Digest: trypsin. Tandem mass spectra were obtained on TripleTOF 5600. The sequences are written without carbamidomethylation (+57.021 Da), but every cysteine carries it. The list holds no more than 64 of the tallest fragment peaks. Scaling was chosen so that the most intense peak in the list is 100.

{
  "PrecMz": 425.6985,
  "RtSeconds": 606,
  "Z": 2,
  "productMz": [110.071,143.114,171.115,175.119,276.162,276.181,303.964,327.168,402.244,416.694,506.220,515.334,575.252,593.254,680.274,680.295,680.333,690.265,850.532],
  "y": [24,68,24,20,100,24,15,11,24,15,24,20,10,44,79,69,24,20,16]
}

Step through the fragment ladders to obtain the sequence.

The 2+ precursor ion, m/z 425.6985, has neutral mass 849.382 Da.

y series, reading in from the C-terminus, initial value water plus a proton (19.018):
y1 175.119: +156.101 = R
y2 276.162: +101.043 = T
y4 506.220: +230.058 = a mass that would fit D + D
y5 593.254: +87.034 = S
y6 680.295: +87.041 = S
From the last y ion up to MH+: 170.09 = possibly A + V, or G + L/I

Sequence with mass gaps: <gap 170.09>SS<gap 230.058>TR.

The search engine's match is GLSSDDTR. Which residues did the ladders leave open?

170.09: GL, 170.106 by calculation
230.058: DD, 230.054 by calculation
The whole peptide comes to 849.383 Da, against 849.382 measured.

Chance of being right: 99%
Peaks accounted for:
ion	m/z
b2	171.115
y1	175.119
y2	276.162
b4-18	327.168
prec-18^2	416.694
y4	506.220
y5-18	575.252
y5	593.254
y6	680.295